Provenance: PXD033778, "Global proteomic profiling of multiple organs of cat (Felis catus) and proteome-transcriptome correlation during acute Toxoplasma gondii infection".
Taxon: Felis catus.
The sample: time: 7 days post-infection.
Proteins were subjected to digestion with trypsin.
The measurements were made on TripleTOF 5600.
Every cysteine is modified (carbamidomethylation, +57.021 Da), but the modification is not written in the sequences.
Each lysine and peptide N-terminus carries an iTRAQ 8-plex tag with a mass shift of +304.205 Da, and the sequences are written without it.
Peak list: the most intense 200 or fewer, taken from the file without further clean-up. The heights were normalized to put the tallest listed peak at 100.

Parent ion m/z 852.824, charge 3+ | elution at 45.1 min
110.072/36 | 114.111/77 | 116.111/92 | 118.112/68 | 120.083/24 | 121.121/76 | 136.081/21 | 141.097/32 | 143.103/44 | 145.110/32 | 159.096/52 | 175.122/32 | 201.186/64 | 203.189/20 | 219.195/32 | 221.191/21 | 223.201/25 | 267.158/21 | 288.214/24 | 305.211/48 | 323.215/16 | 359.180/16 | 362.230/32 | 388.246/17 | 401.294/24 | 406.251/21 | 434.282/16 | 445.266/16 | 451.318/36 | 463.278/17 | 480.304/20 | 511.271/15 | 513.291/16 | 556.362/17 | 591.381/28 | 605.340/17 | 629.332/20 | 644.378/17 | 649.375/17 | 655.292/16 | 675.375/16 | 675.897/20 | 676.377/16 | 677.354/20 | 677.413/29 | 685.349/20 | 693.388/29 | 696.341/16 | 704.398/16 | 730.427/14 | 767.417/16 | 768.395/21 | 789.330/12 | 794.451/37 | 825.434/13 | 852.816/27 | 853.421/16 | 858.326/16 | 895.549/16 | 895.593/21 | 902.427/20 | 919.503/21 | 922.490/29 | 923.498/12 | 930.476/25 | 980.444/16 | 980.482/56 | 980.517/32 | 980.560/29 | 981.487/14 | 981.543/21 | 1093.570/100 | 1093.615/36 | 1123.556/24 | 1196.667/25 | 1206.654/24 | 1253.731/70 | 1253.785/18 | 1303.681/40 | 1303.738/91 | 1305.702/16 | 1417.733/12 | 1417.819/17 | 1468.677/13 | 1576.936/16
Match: TGKPFNPLLGETYELIR
Certainty: 99%
Formula: C104[13C]14H190N28[15N]2O32
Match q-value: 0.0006
Protein: Oxysterol-binding protein (OSBPL2, A0ABI7WGH1)
Location: 148-164
Species: Felis catus
Precursor neutral mass: 2555.450 Da
Order taken from the database: P4-F5, G10-E11, Y13-E14
Fragment matches: y(1) at 175.12, y(3) at 401.29, y(5) at 693.39, y(6) at 794.45, y(8) at 980.52, y(9) at 1093.57, y(10) at 1206.65, y(11) at 1303.74, y(12) at 1417.73, b(1) at 406.25, b(2) at 463.28, b(3) at 895.59, b(6) at 1253.73, b(7)++ at 675.90, b(9) at 1576.94, y(4)-NH3 at 513.29, y(5)-H2O at 675.38, y(5)-NH3 at 676.38, b(2)-H2O at 445.27, precursor+++ at 852.82, whole tag at 305.21, reporter ion at 114.11, reporter ion at 116.11, reporter ion at 118.11, reporter ion at 121.12